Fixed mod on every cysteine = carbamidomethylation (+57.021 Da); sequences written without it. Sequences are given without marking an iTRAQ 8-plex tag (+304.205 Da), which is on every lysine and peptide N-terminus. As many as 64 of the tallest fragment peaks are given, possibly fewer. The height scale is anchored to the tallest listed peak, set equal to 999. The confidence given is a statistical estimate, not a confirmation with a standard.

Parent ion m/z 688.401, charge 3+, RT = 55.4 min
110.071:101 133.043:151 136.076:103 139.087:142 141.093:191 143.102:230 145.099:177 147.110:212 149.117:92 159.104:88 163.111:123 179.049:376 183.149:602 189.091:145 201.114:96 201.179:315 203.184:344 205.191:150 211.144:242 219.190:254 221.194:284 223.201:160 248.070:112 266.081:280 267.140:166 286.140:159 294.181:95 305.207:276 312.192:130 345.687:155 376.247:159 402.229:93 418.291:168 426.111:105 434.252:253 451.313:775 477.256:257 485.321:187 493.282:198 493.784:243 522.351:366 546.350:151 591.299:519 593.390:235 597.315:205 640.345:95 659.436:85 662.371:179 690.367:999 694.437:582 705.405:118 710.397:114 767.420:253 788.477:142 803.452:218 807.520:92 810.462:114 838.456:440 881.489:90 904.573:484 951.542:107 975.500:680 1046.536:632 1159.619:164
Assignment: GN(+0.98)NVLGDAIPITAAK (prob. 90%)
Modified residues: deamidation on N2; Elemental formula: C77[13C]14H155N23[15N]2O28; Calculated monoisotopic mass: 2062.1884 Da; Matched intensity: 42%; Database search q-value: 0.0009; Measured neutral mass: 2062.181 Da; Stretches of unproven order: G1-N2, G6-D7
Assigned peaks: b4 690.367, y1 451.313, b7 975.500, b8 1046.536, y4 694.437, b3 591.299, y6 904.573, y2 522.351, b2 477.256, y3 593.390, b5 803.452, a4 662.371, b9 1159.619, LGD internal 286.140, PIT internal 312.192, PIT-H2O internal 294.181, y5 807.520

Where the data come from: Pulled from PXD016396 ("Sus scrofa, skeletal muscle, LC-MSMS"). Organism(s): Sus scrofa domesticus. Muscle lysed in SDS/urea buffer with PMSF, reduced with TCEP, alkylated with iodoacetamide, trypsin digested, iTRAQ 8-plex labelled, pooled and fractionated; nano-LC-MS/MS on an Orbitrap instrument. Experimental condition: run type: fraction series; strain: Duroc x Landrace x Large White crossbred; material: longissimus dorsi skeletal muscle; multiplexed diets: control (1.31% lysine), lysine deficiency (0.83% lysine), lysine rescue, pooled reference; fraction: 14. The proteins had been digested by trypsin. MS2 spectra: HCD, acquired on Orbitrap Fusion.